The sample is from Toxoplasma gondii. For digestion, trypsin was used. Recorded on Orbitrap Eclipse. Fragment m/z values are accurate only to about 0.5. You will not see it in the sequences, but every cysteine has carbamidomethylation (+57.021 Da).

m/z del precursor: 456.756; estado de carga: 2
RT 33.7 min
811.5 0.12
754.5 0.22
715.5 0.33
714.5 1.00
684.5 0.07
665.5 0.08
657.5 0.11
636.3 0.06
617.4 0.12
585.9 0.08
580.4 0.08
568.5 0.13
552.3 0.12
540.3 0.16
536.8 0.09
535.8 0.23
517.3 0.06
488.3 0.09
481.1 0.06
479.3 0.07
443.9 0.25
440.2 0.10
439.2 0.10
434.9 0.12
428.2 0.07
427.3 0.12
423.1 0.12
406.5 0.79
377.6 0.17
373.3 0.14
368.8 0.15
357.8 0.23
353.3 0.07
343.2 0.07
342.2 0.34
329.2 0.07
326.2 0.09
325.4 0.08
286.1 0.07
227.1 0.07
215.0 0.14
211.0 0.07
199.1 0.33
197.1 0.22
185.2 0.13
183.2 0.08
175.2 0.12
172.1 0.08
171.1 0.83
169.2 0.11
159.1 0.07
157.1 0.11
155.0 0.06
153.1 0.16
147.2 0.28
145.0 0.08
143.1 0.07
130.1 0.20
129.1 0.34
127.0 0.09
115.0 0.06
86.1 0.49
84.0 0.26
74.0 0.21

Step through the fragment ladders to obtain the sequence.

The precursor m/z of 456.756 at charge 2+ translates to a neutral mass of 911.497 Da.

Stepping through the y ions from the C-terminus, beginning from water plus a proton (19.018):
y1 147.2: +128.2 = K/Q
y3 373.3: +226.1 = tentatively E + P, or L/I + L/I, order unknown
y4 488.3: +115.0 = D
y5 617.4: +129.1 = E
y6 714.5: +97.1 = P
y7 811.5: +97.0 = P
Remainder from the last y ion to MH+: 101.0 = T

In the b series, reading runs from the N-terminus and begins at a proton (1.007):
b2 199.1: +198.1 = tentatively P + T, or V + V, order unknown
b 540.3: +341.2 = a gap, not read here
From the final b ion to the whole peptide (MH+ minus water): 354.2 = a gap, not read here

From these steps alone: TPPED{226.1}(K/Q).

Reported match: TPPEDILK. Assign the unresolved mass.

IL accounts for the 226.1 gap (calc. 226.168).
The whole peptide comes to 911.496 Da, against 911.497 measured.

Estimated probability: 99%
Annotation:
  86.1 immonium L/I
  129.1 y1-H2O
  147.2 y1
  171.1 a2
  199.1 b2
  357.8 y6^2+
  373.3 y3
  406.5 y7^2+
  488.3 y4
  540.3 b5
  617.4 y5
  636.3 b6-NH3
  714.5 y6
  715.5 y6 13C
  811.5 y7